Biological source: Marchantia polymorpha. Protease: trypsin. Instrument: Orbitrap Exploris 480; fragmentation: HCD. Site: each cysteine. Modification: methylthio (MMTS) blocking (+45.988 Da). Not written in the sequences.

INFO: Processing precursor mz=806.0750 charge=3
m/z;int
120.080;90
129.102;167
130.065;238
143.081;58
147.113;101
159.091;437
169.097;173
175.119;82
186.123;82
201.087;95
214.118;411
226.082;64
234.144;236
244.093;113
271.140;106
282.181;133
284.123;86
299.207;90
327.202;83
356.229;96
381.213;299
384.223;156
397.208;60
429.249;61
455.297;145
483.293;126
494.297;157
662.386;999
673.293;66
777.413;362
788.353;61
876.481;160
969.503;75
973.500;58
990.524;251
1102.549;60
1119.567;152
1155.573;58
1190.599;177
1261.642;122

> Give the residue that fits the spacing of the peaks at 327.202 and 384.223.
gap=57.021; residue=glycine (G); residue mass=57.021

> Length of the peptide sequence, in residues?
Length: 25 residues.

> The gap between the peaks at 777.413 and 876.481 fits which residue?
Delta = 99.068; match: valine (V) (residue mass 99.068).

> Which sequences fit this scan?
GGVLGVADGVSGWAAENVDPALFSK
Certainty: 99%

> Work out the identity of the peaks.
120.08 -> immonium F, 129.10 -> y1-H2O, 143.08 -> int AA, 147.11 -> y1, 159.09 -> immonium W, 169.10 -> int PA, 186.12 -> a3, 201.09 -> int AE, 214.12 -> b3, 226.08 -> int EN-H2O, 234.14 -> y2, 244.09 -> int EN, 282.18 -> int PAL, 284.12 -> int DPA, 299.21 -> a4, 327.20 -> b4, 356.23 -> a5, 381.21 -> y3, 384.22 -> b5, 397.21 -> int DPAL, 429.25 -> int PALF, 455.30 -> a6, 483.29 -> b6, 494.30 -> y4, 662.39 -> y6, 777.41 -> y7, 876.48 -> y8, 969.50 -> b12, 973.50 -> y9-NH3, 990.52 -> y9, 1102.55 -> y10-NH3, 1119.57 -> y10, 1155.57 -> b13, 1190.60 -> y11, 1261.64 -> y12

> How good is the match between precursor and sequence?
Theoretical m/z 806.0763; mass error -1.6 ppm.

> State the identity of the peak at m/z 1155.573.
The peak at m/z 1155.573 is the ion b13, which here means the first 13 residues (GGVLGVADGVSGW), charge 1+.

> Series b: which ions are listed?
b3, b4, b5, b6, b12 and b13.